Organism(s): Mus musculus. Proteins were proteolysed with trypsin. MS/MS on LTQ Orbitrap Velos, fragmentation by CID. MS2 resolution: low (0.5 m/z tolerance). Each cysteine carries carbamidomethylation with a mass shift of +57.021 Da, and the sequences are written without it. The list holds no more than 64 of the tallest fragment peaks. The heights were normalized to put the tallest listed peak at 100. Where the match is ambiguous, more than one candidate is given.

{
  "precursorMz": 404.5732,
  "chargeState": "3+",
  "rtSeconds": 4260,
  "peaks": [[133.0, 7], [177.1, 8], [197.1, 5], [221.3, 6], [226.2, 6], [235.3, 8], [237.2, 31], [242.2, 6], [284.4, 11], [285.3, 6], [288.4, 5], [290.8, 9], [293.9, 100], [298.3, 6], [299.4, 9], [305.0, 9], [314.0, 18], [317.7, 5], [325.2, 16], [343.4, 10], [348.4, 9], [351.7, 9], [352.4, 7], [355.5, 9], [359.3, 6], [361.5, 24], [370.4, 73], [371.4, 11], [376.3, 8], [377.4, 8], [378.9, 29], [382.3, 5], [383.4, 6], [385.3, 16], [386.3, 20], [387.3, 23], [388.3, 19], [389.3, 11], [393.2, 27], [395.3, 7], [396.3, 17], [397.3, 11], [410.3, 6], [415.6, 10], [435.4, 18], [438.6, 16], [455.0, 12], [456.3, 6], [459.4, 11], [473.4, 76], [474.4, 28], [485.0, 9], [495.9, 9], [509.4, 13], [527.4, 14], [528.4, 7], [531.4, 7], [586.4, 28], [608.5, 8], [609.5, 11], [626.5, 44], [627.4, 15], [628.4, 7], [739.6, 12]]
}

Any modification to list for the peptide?
No, none.

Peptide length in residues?
The peptide is 11 residues long.

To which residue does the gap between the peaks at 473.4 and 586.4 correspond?
The residue mass of leucine or isoleucine (L/I) is 113.1, which matches the gap of 113.0.

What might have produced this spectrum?
ENVLAVLANIR
Estimated probability: 99%

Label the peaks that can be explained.
293.9 is y5^2 | 473.4 is y4 | 370.4 is b7^2 | 626.5 is b6 | 237.2 is y4^2 | 378.9 is y7^2 | 474.4 is y4 M+1 | 586.4 is y5 | 435.4 is y8^2 | 314.0 is b6^2 | 325.2 is b3-H2O | 385.3 is y3-NH3 | 627.4 is b6 M+1 | 527.4 is b5 | 509.4 is b5-H2O | 739.6 is b7 | 343.4 is y6^2 or b3 | 485.0 is y9^2 | 608.5 is b6-H2O | 226.2 is b2-H2O | 288.4 is y2

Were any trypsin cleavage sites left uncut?
None were missed.

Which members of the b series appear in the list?
b5, b6 and b7.